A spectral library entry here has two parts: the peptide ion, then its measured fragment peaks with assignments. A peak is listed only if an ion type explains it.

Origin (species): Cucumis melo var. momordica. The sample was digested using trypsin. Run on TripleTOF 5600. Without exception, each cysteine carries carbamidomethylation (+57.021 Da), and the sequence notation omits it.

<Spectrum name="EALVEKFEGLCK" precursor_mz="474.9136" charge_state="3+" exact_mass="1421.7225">
<mz>102.056 120.081 129.102 130.087 147.113 183.076 185.165 201.091 213.159 229.119 296.162 307.145 441.239 477.249 606.294 753.370 881.455 992.493 1010.498 1109.571 1222.646</mz>
<intensity>20 100 31 21 13 7 26 12 8 9 11 11 9 21 21 43 12 26 8 60 9</intensity>
<ion>"a1" "imm(F)" "y1-H2O" "y1-NH3" "y1" "b2-H2O" "int. LV-CO" "b2" "int. LV" "int. VE" "b3-H2O" "y2" "y7 2+" "y4" "y5" "y6" "y7" "y8-H2O" "y8" "y9" "y10"</ion>
</Spectrum>
Probability correct: 99%

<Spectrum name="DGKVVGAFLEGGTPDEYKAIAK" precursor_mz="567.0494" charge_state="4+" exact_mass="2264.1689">
<mz>120.081 129.102 130.086 147.113 213.088 215.138 218.151 243.135 400.220 402.270 528.281 530.365 556.309 609.333 627.346 693.433 704.325 756.406 774.415 822.475 887.497 937.502 1034.553 1135.597 1192.625 1231.631 1249.638 1360.675 1378.689</mz>
<intensity>69 17 8 13 8 7 16 8 9 8 11 7 7 8 63 14 12 12 100 14 9 19 99 7 7 14 20 29 17</intensity>
<ion>"imm(F)" "y1-H2O" "y1-NH3" "y1" "int. PD" "int. LE-CO" "y2" "int. LE" "b4" "y4" "b11-H2O 2+" "y5" "b6" "b7-H2O" "b7" "y6" "int. PDEYKA" "b8-H2O" "b8" "y7" "b9" "y8" "y9" "y10" "y11" "b13" "y12" "y13-H2O" "y13"</ion>
</Spectrum>
Probability correct: 99%

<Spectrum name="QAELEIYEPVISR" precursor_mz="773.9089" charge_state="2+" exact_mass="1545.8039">
<mz>101.071 136.075 172.107 182.092 183.078 200.104 243.134 262.152 311.135 312.121 329.146 424.217 425.206 442.230 553.260 554.244 571.356 666.346 667.332 684.360 700.400 863.460 976.545 1087.575 1105.585 1218.671 1347.718 1418.756</mz>
<intensity>6 8 10 6 5 15 15 6 8 11 29 7 17 7 9 22 51 4 5 6 33 100 85 7 64 43 22 9</intensity>
<ion>"a1" "imm(Y)" "a2" "b2-H2O" "b2-NH3" "b2" "int. EL" "y2" "b3-H2O" "b3-NH3" "b3" "b4-H2O" "b4-NH3" "b4" "b5-H2O" "b5-NH3" "y5" "b6-H2O" "b6-NH3" "b6" "y6" "y7" "y8" "y9-H2O" "y9" "y10" "y11" "y12"</ion>
</Spectrum>
Probability correct: 99%

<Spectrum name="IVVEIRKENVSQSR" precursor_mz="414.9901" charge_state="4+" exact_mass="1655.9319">
<mz>171.149 175.121 185.165 199.145 213.162 262.151 372.188 390.210 477.244 576.306 634.378 690.356 1216.674 1328.688 1345.713 1426.769 1444.785 1543.849</mz>
<intensity>32 7 28 9 11 5 4 15 52 7 13 12 26 12 100 9 42 27</intensity>
<ion>"int. VV-CO" "y1" "a2" "int. VV" "b2" "y2" "int. KEN" "y3" "y4" "y5" "b11 2+" "y6" "y10" "y11-NH3" "y11" "y12-H2O" "y12" "y13"</ion>
</Spectrum>
Probability correct: 99%

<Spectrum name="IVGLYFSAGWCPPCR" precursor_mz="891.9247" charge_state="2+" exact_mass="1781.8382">
<mz>120.080 136.076 159.090 213.158 270.180 529.259 689.283 875.362 932.383 1003.424 1090.464 1237.527 1400.601</mz>
<intensity>33 42 21 14 38 62 34 19 41 58 86 94 100</intensity>
<ion>"imm(F)" "imm(Y)" "imm(W)" "b2" "b3" "y4" "y5" "y6" "y7" "y8" "y9" "y10" "y11"</ion>
</Spectrum>
Probability correct: 99%